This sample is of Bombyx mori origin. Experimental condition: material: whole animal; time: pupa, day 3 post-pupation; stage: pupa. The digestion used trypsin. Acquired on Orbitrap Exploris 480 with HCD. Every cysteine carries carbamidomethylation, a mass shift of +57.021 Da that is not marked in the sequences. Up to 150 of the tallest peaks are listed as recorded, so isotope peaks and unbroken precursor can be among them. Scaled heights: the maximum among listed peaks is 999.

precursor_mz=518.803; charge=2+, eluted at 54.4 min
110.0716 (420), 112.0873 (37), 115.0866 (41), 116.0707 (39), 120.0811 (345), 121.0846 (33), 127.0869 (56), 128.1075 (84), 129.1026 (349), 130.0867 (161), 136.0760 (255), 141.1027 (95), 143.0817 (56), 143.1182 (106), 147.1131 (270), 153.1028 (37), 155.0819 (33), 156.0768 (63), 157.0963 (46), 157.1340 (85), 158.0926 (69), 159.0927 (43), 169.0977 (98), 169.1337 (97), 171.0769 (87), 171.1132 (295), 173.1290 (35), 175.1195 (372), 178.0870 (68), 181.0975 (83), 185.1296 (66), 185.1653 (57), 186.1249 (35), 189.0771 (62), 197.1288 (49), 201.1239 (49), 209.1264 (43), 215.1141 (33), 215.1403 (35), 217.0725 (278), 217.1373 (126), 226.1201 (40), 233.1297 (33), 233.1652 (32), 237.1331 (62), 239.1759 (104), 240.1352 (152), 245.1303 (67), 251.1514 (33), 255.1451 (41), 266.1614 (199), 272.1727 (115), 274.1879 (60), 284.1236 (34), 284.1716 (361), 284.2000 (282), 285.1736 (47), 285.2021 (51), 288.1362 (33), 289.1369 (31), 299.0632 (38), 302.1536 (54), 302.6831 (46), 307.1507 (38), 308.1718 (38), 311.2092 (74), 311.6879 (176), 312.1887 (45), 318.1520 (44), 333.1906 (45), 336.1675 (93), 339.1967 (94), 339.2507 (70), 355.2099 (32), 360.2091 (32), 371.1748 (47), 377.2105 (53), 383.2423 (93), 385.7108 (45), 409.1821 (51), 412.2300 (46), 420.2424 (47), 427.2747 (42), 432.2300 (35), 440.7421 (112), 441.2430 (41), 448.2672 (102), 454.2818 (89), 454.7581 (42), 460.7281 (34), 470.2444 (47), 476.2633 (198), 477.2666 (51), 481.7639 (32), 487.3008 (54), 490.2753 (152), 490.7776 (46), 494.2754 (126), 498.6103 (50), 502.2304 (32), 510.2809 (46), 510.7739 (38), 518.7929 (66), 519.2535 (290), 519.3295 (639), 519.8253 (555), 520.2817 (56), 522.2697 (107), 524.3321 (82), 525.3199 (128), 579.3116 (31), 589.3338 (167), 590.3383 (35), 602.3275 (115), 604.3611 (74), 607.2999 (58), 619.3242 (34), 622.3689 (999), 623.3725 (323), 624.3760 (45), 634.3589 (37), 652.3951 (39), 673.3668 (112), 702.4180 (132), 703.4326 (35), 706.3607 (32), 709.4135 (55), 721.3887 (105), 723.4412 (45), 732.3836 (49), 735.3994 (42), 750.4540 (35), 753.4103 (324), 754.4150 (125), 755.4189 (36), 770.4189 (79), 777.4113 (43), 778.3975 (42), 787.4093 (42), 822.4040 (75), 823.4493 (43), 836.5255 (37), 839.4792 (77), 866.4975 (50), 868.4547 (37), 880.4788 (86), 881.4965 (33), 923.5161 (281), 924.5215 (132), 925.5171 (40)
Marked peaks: H immonium 110.0716 | y1-H2O 129.1026 | y1-NH3 130.0867 | a2 143.1182 | y1 147.1131 | b2-H2O 153.1028 | b2 171.1132 | int(PAA) 240.1352 | y2-H2O 266.1614 | y2 284.1716 | b3 284.2000 | y2 13C 285.1736 | b3 13C 285.2021 | int(GIM) 302.1536 | int(AVH) 308.1718 | y6^2 311.6879 | y6^2 13C 312.1887 | int(MPAA) 371.1748 | y7^2 377.2105 | y3 383.2423 | y4 454.2818 | int(PAAVH) 476.2633 | int(PAAVH) 13C 477.2666 | b5-H2O 494.2754 | y5 525.3199 | y6 622.3689 | y6 13C 623.3725 | y6 13C2 624.3760 | y7 753.4103 | y7 13C 754.4150 | y7 13C2 755.4189 | y8 866.4975 | y9 923.5161 | y9 13C 924.5215 | y9 13C2 925.5171
ID: IGIMPAAVHK [0.99]
Modifications: none; Molecular formula: C47H81N13O11S; Monoisotopic mass: 1035.5899 Da; Share of listed intensity explained: 41%; Bonds covered: 9 of 9; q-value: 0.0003; From protein: Succinate--CoA ligase [ADP/GDP-forming] subunit alpha, mitochondrial (101739881, A0A8R2HNR7); Protein's organism: Bombyx mori; Order not shown by the fragments: none
Apparently also in the isolation window: AAEHLPPAPADAVAAR [z=3] - b2 143.0817 | y1 175.1195 | b4 409.1821 | y5 487.3008 | b5 522.2697 | y6 602.3275 | b6 619.3242 | y7 673.3668 | y8 770.4189 | b8 787.4093